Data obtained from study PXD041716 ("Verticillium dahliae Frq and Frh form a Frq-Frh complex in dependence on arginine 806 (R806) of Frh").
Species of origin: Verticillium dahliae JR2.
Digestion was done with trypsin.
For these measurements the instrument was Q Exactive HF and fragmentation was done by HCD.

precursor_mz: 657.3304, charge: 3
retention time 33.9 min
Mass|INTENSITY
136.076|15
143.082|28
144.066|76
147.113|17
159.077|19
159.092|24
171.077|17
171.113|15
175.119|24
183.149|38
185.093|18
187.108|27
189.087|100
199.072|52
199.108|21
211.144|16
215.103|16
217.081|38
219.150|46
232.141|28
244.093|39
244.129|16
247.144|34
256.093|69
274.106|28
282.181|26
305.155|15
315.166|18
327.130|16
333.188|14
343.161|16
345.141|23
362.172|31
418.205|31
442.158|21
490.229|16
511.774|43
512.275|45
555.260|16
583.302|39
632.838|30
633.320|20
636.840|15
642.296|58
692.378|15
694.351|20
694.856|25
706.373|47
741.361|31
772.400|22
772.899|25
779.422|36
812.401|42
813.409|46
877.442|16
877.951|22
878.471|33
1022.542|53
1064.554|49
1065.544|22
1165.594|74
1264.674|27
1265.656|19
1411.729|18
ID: DTGADVFVTGEVSHHSALK - very high
Modifications: none
Chemical formula: C85H132N24O30
Calculated mass: 1968.9541 Da
Precursor mass error: +7.7 ppm
Matched intensity: 53%
Bond coverage: 11 of 18
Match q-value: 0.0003
What each peak is: 189.087: a2; 1165.594: y11; 256.093: b3-H2O; 199.072: b2-H2O; 1064.554: y10; 706.373: y13++; 813.409: y15++; 219.150: internal VF-CO; 583.302: y11++; 244.093: internal GAD; 217.081: b2; 779.422: y7; 247.144: internal VF; 878.471: y8; 362.172: internal DVF; 632.838: y12++; 274.106: b3; 1264.674: y12; 187.108: internal VS; 345.141: b4; 877.951: y17++ iso1; 442.158: b5-H2O; 159.077: internal TG; 1411.729: y13; 147.113: y1; 877.442: y17++; 343.161: internal GADV; 327.130: b4-H2O; 215.103: internal DV; 692.378: y6